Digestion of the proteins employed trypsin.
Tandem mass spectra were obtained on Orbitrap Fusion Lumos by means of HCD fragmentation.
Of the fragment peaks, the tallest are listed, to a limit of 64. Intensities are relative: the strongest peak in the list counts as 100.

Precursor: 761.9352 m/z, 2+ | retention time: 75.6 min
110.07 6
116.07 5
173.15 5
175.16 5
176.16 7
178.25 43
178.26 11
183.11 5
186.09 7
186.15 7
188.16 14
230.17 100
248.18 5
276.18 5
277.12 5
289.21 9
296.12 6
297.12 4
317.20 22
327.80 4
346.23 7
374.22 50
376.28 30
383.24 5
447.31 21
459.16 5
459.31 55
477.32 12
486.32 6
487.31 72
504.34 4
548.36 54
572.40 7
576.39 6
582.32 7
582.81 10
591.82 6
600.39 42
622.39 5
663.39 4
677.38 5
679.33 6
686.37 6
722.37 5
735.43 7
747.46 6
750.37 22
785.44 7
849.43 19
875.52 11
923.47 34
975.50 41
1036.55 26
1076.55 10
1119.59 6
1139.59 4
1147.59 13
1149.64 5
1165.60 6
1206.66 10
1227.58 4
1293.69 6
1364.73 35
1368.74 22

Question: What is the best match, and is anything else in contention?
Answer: [TMT6plex]-SGIIM[Oxidation]P[Oxidation]DTAK[TMT6plex] [fairly high, 90%]

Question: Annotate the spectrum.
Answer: 230.17 tag ion; 289.21 a1; 317.20 b1; 346.23 a2; 374.22 b2; 376.28 y1; 447.31 y2; 459.31 a3; 487.31 b3; 548.36 y3; 572.40 a4; 600.39 b4; 663.39 y4; 923.47 y6; 975.50 b7; 1036.55 y7; 1076.55 b8; 1119.59 a9; 1147.59 b9; 1149.64 y8; 1206.66 y9

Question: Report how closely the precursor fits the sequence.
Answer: theoretical_mz=761.9312; error=+5.3 ppm.

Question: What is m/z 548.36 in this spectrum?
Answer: The signal at m/z 548.36 is annotated y3: the last 3 residues (TAK), charge 1+.

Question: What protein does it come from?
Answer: Co-chaperonin GroES (groES, B8FNT6), residues 23 to 32.